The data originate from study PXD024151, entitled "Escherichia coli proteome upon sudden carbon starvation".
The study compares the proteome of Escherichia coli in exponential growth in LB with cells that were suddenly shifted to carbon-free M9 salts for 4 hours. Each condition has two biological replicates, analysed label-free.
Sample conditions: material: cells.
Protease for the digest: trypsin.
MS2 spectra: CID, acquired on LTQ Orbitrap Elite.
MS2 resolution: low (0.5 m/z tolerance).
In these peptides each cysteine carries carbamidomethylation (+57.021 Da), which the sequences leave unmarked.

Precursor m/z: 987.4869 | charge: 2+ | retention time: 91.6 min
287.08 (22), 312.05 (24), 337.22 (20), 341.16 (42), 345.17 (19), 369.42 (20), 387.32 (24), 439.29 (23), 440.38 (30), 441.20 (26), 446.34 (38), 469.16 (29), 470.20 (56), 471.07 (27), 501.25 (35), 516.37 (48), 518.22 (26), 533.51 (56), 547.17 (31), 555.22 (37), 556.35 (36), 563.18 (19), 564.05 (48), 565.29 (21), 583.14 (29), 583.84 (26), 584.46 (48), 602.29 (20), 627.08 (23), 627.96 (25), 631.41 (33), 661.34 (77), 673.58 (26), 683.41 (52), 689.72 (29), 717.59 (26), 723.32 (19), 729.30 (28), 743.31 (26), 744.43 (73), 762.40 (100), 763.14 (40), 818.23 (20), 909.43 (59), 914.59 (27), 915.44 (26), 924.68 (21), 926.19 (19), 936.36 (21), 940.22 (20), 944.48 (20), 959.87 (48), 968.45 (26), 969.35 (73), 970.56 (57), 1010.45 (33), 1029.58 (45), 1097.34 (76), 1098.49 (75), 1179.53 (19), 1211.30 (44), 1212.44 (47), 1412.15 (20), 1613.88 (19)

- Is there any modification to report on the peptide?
  No, none.

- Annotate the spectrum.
  345.17 = y3+ | 446.34 = y4+ | 533.51 = y5+ | 661.34 = y6+ | 762.40 = y7+ | 909.43 = y8+ | 1010.45 = y9+ | 1097.34 = y10+ | 1211.30 = y11+ | 563.18 = b5+ | 763.14 = b7+ | 1212.44 = b11+ | 936.36 = a9+

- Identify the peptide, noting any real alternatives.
  LYGNDSLNSTFTQSTVAR
How sure: 99%
Next best: nothing close

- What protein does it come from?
  Putative beta-xylosidase (yagH, P77713), residues 367 to 384.

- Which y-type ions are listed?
  y3, y4, y5, y6, y7, y8, y9, y10 and y11.

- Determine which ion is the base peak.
  The peak at m/z 762.40 is y7+: the last 7 residues (TQSTVAR), charge 1+.